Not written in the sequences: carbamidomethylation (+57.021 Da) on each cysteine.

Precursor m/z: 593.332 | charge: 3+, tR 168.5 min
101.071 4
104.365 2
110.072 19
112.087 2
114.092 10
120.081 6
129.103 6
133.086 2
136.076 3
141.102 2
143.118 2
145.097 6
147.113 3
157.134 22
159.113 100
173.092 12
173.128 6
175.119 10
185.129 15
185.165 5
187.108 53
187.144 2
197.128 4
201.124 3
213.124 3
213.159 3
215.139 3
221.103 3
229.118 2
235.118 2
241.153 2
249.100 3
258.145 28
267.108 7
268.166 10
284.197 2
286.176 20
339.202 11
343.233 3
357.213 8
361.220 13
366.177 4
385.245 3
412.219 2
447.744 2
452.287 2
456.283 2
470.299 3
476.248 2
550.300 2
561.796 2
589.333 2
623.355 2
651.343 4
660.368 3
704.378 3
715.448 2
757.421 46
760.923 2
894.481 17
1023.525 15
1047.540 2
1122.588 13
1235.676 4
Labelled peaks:
| m/z | ion |
|---|---|
| 110.072 | immonium H |
| 112.087 | immonium R-NH3 |
| 145.097 | int TA-CO |
| 157.134 | int AI-CO |
| 159.113 | a2 |
| 173.092 | int TA |
| 175.119 | y1 |
| 185.129 | int AI |
| 185.165 | int IV-CO |
| 187.108 | b2 |
| 187.144 | int IT-CO |
| 197.128 | int IT-H2O |
| 201.124 | int VE-CO |
| 213.159 | int IV |
| 215.139 | int IT |
| 229.118 | int VE |
| 235.118 | int HP |
| 249.100 | int EH-H2O |
| 258.145 | b3 |
| 267.108 | int EH |
| 268.166 | int AIT-H2O |
| 284.197 | int VAI |
| 286.176 | int AIT |
| 357.213 | int AITA |
| 361.220 | y3 |
| 366.177 | int VEH |
| 385.245 | int VAIT |
| 447.744 | y8++ |
| 476.248 | y4 |
| 561.796 | y10++ |
| 589.333 | y5 |
| 660.368 | y6 |
| 704.378 | y13++ |
| 757.421 | y7 |
| 760.923 | y14++ |
| 894.481 | y8 |
| 1023.525 | y9 |
| 1122.588 | y10 |
| 1235.676 | y11 |
Candidate: SVAITAIVEHPALDSVR
Conf.: 99%
Modifications: none
Chemical formula: C78H132N22O25
Share of listed intensity explained: 84%
Bond coverage: 13 of 16
Source protein: Oligopeptide ABC transporter, oligopeptide-binding protein (L490_3203, A0ABR4RC59)
Position in protein: 31-47
Protein's organism: Bordetella bronchiseptica
Stretches of unproven order: S1-V2, T5-A6, S15-V16

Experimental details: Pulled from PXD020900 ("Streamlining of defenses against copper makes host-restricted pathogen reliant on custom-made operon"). Origin (species): Bordetella bronchiseptica. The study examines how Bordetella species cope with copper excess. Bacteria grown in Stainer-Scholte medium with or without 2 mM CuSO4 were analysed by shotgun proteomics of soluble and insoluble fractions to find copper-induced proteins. The sample: material: cells; medium: Stainer-Scholte medium. Proteins were subjected to digestion with trypsin. Instrument | Q Exactive.